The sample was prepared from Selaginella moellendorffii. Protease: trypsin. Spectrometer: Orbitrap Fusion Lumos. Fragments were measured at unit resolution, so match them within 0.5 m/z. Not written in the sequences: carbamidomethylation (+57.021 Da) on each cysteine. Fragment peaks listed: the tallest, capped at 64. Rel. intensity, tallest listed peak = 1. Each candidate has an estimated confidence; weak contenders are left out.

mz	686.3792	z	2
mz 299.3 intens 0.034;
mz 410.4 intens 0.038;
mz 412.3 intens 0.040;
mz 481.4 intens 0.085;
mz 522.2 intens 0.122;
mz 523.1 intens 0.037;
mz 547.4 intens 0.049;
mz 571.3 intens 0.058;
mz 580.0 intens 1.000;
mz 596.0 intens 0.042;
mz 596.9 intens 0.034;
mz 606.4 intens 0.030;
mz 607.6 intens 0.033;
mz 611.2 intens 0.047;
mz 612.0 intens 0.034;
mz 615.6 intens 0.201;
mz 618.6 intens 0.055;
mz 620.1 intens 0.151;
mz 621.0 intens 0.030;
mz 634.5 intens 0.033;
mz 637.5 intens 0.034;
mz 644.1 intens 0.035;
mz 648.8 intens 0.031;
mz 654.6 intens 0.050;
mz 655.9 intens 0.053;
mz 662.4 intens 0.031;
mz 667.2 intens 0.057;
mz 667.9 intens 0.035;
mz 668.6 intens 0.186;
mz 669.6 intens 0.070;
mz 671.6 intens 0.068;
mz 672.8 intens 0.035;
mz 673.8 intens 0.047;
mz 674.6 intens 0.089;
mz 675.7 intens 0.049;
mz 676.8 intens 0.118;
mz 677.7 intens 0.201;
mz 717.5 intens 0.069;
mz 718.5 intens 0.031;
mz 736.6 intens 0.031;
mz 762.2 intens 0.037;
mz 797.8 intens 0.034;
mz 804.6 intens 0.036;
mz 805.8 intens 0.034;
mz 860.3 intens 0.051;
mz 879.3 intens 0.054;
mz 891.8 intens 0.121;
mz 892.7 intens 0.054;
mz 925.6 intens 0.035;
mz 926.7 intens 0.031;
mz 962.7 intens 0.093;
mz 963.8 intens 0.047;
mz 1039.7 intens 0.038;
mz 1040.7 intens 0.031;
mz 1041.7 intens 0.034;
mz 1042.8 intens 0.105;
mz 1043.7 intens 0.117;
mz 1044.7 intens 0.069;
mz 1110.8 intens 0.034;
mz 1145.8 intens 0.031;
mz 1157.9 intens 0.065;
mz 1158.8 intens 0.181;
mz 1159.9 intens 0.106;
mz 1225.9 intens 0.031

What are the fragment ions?
410.4	b(5)
481.4	b(6)
547.4	y(5)
580.0	y(12)^2
615.6	y(13)^2
618.6	y(6)
637.5	b(8)-H2O
677.7	p-H2O^2
717.5	y(7)
718.5	y(7) M+1
736.6	b(9)-H2O
804.6	y(8)
891.8	y(9)
892.7	y(9) M+1
962.7	y(10)
963.8	y(10) M+1
1041.7	b(12)
1043.7	y(11)-H2O
1158.8	y(12)
1159.9	y(12) M+1
1225.9	b(14)

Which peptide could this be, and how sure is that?
AAAPVASSVASEAIK
ID confidence: secure, 99%

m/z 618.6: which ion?
m/z 618.6, ion y(6), the last 6 residues (ASEAIK), charge 1+.

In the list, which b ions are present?
b5, b6, b12 and b14.

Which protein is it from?
Rhodanese domain-containing protein (SELMODRAFT_98333, D8RPA3), residues 53 to 67.

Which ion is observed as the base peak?
The peak at m/z 580.0 comes from y(12)^2, that is, the last 12 residues (PVASSVASEAIK), charge 2+.